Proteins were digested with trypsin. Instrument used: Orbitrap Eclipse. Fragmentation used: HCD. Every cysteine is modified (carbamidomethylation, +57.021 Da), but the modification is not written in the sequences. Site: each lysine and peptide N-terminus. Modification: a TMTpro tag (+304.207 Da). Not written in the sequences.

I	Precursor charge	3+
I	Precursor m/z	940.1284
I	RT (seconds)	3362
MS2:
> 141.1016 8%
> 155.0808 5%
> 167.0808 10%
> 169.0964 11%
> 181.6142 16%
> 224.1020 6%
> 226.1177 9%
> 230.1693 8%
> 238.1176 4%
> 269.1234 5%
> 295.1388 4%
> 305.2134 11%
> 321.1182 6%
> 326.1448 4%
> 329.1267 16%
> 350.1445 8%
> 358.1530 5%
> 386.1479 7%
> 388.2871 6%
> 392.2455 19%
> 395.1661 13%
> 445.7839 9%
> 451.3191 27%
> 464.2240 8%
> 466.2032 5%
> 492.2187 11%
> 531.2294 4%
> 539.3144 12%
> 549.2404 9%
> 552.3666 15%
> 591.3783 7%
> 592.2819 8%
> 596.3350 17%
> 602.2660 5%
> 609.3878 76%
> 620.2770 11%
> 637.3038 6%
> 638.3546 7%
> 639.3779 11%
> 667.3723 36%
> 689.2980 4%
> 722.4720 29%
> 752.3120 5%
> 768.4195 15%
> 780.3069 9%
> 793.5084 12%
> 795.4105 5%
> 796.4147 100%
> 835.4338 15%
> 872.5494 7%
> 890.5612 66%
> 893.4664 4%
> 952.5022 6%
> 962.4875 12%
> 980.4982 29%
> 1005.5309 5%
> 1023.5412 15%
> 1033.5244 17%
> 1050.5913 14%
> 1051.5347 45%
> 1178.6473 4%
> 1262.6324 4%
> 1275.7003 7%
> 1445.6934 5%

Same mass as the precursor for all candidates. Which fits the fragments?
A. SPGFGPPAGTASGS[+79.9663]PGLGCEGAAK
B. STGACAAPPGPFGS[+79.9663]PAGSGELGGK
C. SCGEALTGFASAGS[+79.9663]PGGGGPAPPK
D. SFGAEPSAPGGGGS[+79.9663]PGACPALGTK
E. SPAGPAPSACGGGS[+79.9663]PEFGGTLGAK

Answer: D

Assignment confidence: 99%
Explained peaks: 141.1016 is int AP-CO, 155.0808 is int PG, 169.0964 is int AP, 226.1177 is int APG, 269.1234 is int PGGG, 305.2134 is whole tag, 326.1448 is int PGGGG, 329.1267 is int ACP, 386.1479 is int PGAC, 392.2455 is b_1, 445.7839 is y_6++, 451.3191 is y_1, 539.3144 is b_2, 552.3666 is y_2, 591.3783 is y_3-H2O, 596.3350 is b_3, 609.3878 is y_3, 638.3546 is y_10++, 639.3779 is a_4, 667.3723 is b_4, 722.4720 is y_4, 768.4195 is a_5, 793.5084 is y_5, 796.4147 is b_5, 835.4338 is y_16-H3PO4++, 872.5494 is y_6-H2O, 890.5612 is y_6, 893.4664 is b_6, 952.5022 is a_7, 962.4875 is b_7-H2O, 980.4982 is b_7, 1023.5412 is a_8, 1033.5244 is b_8-H2O, 1050.5913 is y_7, 1051.5347 is b_8, 1178.6473 is y_9, 1262.6324 is b_11, 1275.7003 is y_10, 1445.6934 is b_14-H3PO4